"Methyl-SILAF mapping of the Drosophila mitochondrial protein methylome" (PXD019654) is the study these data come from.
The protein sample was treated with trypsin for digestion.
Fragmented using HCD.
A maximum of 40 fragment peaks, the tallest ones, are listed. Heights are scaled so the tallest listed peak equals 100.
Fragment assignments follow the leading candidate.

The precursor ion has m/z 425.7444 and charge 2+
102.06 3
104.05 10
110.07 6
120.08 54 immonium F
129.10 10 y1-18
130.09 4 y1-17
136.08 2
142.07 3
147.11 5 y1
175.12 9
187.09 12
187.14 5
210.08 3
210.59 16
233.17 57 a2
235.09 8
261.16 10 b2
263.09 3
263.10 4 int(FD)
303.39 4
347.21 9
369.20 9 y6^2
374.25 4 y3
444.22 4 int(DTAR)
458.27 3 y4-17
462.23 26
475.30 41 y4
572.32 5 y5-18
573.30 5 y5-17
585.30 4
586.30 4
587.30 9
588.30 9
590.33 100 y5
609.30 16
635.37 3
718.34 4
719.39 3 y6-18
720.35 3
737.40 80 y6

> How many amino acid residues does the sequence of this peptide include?
The peptide is 7 residues long.

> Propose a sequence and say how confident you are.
{"IFDTARK": 0.99}